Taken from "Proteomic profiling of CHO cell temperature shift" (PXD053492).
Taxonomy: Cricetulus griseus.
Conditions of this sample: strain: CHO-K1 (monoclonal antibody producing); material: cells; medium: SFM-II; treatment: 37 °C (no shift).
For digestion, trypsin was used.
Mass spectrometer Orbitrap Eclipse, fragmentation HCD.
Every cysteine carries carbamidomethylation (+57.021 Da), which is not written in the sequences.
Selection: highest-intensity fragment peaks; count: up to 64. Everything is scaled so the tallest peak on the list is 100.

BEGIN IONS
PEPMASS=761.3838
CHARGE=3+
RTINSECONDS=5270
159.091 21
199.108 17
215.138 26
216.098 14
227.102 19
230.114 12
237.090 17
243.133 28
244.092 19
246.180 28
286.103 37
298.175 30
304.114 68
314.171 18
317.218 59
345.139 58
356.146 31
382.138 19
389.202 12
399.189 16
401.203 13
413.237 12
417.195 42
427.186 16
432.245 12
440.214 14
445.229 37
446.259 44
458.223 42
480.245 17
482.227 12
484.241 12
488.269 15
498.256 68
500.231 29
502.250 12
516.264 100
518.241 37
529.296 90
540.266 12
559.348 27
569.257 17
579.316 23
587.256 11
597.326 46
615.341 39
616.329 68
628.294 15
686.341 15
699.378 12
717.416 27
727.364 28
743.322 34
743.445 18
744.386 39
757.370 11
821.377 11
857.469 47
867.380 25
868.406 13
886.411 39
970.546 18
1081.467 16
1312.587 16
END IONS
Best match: ELSQEVAEPEEALIQSPPTSK (firm, 99%)
Elemental formula: C98H160N24O38
Calculated monoisotopic mass: 2281.1325 Da
Bond coverage: 10 of 20
Fragment assignments: a2 = 215.138, b2 = 243.133, int EAL = 314.171, int SQE = 345.139, int EPE = 356.146, y4 = 432.245, b4-H2O = 440.214, b4 = 458.223, y5 = 529.296, int PEEAL = 540.266, b5-H2O = 569.257, y6 = 616.329, y7-NH3 = 727.364, y7 = 744.386, b7 = 757.370, y8 = 857.469, b8-H2O = 868.406, b8 = 886.411, y9 = 970.546, b12 = 1312.587